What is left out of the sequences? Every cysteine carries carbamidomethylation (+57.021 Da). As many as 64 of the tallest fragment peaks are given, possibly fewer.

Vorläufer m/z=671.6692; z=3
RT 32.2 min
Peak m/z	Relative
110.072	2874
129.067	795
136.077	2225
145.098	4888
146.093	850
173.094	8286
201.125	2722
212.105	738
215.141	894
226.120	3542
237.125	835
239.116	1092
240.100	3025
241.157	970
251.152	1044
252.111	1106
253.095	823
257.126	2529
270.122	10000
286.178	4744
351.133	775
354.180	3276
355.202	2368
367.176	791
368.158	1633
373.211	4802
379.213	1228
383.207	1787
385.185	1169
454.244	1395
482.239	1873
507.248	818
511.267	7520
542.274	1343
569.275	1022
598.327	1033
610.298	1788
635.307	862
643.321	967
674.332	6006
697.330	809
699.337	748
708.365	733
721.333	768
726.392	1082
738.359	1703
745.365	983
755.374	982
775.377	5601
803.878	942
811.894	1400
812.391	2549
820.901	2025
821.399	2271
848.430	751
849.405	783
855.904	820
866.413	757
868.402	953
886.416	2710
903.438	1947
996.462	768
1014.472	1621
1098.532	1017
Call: TALSPQQQQQQTYGAIHN
Conf.: 99%
Modifications: none
Elemental formula: C85H133N27O30
Share of listed intensity explained: 80%
Protein match: Mechanosensitive cation channel TMEM63A (TMEM63A, O94886)
Residues: 765-782
Organism: Homo sapiens
Precursor neutral mass: 2011.986 Da
Assigned peaks: imm(H) at 110.07 | internal-GA at 129.07 | imm(Y) at 136.08 | a2 at 145.10 | b2 at 173.09 | internal-LS at 201.13 | internal-PQ at 226.12 | internal-IH at 251.15 | y2-H2O at 252.11 | y2-NH3 at 253.10 | internal-QQ at 257.13 | y2 at 270.12 | b3 at 286.18 | internal-PQQ at 354.18 | b4-H2O at 355.20 | b4 at 373.21 | internal-GAIH at 379.21 | y3 at 383.21 | internal-QQQ at 385.19 | y4 at 454.24 | internal-PQQQ at 482.24 | y9-H2O(2+) at 507.25 | y5 at 511.27 | b6 at 598.33 | internal-PQQQQ at 610.30 | y11-H2O(2+) at 635.31 | y6 at 674.33 | y12-H2O(2+) at 699.34 | internal-PQQQQQ at 738.36 | y7 at 775.38 | y14-H2O(2+) at 811.89 | y14-NH3(2+) at 812.39 | y14(2+) at 820.90 | y14(2+) M+1 at 821.40 | y15-NH3(2+) at 855.90 | y8-NH3 at 886.42 | y8 at 903.44 | y9-NH3 at 1014.47

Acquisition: Organism of origin: Homo sapiens. The data were collected using HCD fragmentation.